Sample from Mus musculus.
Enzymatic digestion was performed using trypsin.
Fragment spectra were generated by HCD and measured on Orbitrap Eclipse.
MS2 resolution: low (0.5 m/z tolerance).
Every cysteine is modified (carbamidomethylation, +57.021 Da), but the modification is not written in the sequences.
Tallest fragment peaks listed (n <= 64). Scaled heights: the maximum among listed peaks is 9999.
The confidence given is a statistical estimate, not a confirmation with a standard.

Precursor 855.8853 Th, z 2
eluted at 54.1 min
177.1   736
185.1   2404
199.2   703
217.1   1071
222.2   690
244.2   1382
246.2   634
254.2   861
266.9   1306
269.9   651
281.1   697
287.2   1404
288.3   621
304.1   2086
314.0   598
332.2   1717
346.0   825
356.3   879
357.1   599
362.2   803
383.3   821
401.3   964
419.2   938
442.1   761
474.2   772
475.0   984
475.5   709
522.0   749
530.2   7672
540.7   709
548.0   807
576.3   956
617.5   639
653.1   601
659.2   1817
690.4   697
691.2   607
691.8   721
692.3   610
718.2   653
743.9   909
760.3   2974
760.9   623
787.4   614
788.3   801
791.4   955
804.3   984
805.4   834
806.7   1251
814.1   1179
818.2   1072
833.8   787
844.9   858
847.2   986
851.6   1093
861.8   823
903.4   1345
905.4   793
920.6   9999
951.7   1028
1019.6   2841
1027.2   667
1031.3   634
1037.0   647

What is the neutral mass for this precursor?
That works out to 1709.756 Da: (m/z − 1.00728) × 2.

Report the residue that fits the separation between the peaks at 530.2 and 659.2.
Peak-to-peak difference 129.0; matches glutamate (E), residue mass 129.0.

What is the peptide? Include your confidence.
ALFSESGVCTEPEER
Confidence: 99%

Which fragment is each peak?
920.6 → y7
530.2 → y4
760.3 → y6
185.1 → b2
304.1 → y2
659.2 → y5
332.2 → b3
287.2 → y2-NH3
903.4 → y7-NH3
401.3 → b4-H2O
791.4 → b8
419.2 → b4
690.4 → y12 2+
692.3 → b7

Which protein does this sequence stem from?
Uncharacterized protein FLJ45252 homolog (Q6PIU9), residues 84 to 98 (shared; other genes: 1).

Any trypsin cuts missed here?
Missed sites: 0.

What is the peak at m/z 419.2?
The ion observed at m/z 419.2 is b4. It represents the first 4 residues (ALFS), charge 1+.